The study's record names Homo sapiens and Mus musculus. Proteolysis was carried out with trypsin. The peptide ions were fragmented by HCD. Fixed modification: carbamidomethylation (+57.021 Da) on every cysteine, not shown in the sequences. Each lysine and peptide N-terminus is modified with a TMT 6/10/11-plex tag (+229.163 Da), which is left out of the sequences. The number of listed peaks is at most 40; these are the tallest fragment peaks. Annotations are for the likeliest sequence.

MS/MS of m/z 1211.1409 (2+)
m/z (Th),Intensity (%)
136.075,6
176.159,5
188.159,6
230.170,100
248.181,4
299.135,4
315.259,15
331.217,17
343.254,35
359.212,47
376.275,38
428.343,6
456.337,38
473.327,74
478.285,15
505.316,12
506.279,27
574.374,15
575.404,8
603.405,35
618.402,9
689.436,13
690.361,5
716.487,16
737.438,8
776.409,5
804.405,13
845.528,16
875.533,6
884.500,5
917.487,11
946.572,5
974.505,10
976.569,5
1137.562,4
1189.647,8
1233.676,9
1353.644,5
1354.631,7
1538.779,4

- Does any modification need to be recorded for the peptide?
  No reportable modification.

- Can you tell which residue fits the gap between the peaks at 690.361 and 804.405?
  The separation is 114.044, consistent with asparagine (N) at residue mass 114.043.

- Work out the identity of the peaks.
  376.275: y(1)+ +K, 473.327: y(2)+ +P, 574.374: y(3)+ +T, 737.438: y(4)+ +Y, 884.500: y(5)+ +F, 359.212: b(1)+ +E, 506.279: b(2)+ +F, 690.361: b(4)+ +PS, 804.405: b(5)+ +N, 917.487: b(6)+ +L, 974.505: b(7)+ +G, 1137.562: b(8)+ +Y, 1353.644: b(10)+ +SE, 331.217: a(1)+, 478.285: a(2)+, 776.409: a(5)+, 299.135: int(PSN), 136.075: imm Y, 230.170: intact tag

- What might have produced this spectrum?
  EFPSNLGYSELAFYTPK
Probability correct: 99%

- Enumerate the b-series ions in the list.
  b1, b2, b4, b5, b6, b7, b8 and b10.

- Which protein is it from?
  Vacuolar protein sorting-associated protein 18 homolog (VPS18, Q9P253, Homo sapiens), residues 260 to 276 (other genes whose proteins hold it: 1).